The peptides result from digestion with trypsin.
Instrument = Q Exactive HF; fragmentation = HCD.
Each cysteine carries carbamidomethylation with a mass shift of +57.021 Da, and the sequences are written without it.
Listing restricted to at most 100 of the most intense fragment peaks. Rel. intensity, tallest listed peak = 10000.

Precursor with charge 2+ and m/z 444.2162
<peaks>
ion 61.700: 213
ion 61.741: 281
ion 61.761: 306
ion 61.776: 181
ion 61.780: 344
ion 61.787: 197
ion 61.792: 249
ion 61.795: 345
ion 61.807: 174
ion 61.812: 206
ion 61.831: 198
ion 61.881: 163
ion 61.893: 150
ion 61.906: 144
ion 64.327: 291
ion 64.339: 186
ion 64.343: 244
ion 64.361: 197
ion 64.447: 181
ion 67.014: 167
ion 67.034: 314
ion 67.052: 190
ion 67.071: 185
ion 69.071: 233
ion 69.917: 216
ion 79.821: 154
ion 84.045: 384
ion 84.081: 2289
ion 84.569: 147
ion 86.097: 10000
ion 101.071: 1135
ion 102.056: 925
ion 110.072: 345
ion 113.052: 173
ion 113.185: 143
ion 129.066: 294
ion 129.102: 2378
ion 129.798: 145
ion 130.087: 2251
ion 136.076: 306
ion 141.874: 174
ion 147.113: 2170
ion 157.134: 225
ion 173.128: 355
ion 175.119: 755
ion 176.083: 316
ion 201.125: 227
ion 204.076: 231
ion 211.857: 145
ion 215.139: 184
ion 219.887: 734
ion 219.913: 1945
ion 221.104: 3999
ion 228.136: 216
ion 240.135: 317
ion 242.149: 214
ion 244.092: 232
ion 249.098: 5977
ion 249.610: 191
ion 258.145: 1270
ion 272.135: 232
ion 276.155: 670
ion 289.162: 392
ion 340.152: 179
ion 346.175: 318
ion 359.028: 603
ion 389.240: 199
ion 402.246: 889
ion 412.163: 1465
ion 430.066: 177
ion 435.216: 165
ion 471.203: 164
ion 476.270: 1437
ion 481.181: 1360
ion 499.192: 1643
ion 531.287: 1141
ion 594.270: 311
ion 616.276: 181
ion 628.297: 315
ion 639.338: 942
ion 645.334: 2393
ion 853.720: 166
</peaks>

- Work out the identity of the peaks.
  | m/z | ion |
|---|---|
| 86.097 | imm(L/I) |
| 249.098 | b2 |
| 221.104 | a2 |
| 129.102 | y1-H2O |
| 84.081 | imm(K-NH3) |
| 130.087 | y1-NH3 |
| 147.113 | y1 |
| 499.192 | b4 |
| 412.163 | b3 |
| 476.270 | y4 |
| 481.181 | b4-H2O |
| 258.145 | y2-H2O |
| 101.071 | imm(Q) |
| 639.338 | y5 |
| 102.056 | imm(E) |
| 276.155 | y2 |
| 84.045 | a1 |
| 173.128 | int. SL-CO |
| 110.072 | imm(H) |
| 594.270 | b5-H2O |
| 136.076 | imm(Y) |
| 201.125 | int. SL |
| 389.240 | y3 |
| 435.216 | precursor-H2O^2 |

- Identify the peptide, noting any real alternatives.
  (pyro)-QHYSLEK, probability 0.99
Probable second peptide in the scan: GAINELNR (2+, m/z 443.74): b2 129.066, y1 175.119, b3 242.149, y2 289.162, y3 402.246, y4 531.287, y5 645.334